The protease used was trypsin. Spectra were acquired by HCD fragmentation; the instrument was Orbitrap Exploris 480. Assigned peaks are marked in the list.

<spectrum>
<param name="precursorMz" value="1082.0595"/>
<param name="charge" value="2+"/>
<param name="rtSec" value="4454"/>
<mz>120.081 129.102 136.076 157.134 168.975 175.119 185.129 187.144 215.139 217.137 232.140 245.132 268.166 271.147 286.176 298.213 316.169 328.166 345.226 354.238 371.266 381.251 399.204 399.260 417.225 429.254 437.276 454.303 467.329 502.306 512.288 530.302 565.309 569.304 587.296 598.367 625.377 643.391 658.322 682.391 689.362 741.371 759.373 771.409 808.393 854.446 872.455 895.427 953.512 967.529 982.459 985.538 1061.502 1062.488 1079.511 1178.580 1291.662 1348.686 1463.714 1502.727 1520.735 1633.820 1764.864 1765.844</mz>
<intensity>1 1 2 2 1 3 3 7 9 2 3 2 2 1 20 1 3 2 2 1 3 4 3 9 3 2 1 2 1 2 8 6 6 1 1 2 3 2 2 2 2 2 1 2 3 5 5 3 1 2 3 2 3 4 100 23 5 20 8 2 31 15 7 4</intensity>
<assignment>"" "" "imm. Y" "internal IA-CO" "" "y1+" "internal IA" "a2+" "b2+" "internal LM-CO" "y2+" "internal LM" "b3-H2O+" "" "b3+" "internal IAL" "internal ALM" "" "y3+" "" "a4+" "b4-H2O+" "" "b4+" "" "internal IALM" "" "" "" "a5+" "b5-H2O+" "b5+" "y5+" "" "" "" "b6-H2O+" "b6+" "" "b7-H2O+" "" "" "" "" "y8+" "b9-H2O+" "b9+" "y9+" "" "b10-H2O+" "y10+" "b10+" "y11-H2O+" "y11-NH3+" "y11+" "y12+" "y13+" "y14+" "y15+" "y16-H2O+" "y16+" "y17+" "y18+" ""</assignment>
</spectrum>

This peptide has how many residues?
22 residues.

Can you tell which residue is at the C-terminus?
Arginine (R)

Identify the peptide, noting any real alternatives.
TIALMLGDGLVPSSGGEGYLGR (99%)

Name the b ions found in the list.
b2, b3, b4, b5, b6, b9 and b10.